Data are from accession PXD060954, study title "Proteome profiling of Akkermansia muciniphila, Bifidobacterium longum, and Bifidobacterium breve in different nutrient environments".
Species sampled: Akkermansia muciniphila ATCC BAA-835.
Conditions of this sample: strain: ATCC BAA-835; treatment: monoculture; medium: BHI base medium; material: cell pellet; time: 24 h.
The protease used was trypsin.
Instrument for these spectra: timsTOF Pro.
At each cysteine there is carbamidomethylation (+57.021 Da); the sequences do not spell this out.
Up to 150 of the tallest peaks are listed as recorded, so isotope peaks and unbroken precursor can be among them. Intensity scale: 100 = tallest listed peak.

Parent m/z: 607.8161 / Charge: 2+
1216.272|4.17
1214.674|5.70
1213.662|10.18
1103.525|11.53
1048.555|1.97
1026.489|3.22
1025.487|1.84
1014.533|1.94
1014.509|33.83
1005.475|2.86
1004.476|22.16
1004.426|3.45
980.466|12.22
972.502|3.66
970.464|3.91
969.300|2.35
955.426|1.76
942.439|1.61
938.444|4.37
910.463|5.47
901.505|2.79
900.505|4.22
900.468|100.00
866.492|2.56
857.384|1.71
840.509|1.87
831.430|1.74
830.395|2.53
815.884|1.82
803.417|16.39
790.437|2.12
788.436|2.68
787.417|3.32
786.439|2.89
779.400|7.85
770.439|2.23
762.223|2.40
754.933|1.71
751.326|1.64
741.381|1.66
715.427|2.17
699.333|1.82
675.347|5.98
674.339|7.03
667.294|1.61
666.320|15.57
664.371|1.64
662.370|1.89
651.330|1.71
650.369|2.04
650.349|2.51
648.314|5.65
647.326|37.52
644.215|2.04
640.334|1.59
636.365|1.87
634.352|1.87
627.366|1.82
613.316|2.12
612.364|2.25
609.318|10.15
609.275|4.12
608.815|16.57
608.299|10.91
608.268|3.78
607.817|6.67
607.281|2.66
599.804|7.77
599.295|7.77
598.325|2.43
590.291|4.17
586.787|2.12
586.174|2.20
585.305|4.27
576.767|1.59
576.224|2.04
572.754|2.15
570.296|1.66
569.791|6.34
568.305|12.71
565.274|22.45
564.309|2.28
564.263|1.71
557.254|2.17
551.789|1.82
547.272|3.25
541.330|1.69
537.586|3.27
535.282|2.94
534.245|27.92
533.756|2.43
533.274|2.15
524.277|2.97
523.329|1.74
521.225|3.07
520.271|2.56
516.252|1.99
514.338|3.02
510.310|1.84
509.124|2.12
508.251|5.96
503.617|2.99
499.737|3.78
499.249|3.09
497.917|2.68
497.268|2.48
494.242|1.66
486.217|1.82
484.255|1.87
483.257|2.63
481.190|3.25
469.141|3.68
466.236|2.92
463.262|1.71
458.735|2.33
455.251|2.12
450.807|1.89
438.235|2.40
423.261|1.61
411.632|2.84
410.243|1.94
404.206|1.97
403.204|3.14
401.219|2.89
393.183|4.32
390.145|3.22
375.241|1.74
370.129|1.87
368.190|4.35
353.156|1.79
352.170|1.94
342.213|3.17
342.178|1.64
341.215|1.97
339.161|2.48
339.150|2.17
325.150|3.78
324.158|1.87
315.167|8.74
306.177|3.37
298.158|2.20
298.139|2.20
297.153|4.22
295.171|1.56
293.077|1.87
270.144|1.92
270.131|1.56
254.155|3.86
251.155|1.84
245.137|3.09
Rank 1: SINPGVIMNNR - almost certain, 99%
Modifications: none
Elemental formula: C50H87N17O16S
Calculated monoisotopic mass: 1213.6237 Da
Error: -5.0 ppm
Order not fixed by the main ion series: G5-V6, N9-R11
Peaks accounted for: 403.204 [y3], 534.245 [y4], 647.326 [y5], 803.417 [y7], 900.468 [y8], 1014.509 [y9], 564.309 [y10++], 315.167 [b3], 568.305 [b6], 499.249 [y9-NH3++], 297.153 [b3-H2O], 298.139 [b3-NH3], 664.371 [b7-NH3], 599.295 [precursor-NH3++], 607.817 [precursor++], 368.190 [int NPGV], 401.219 [int GVIM]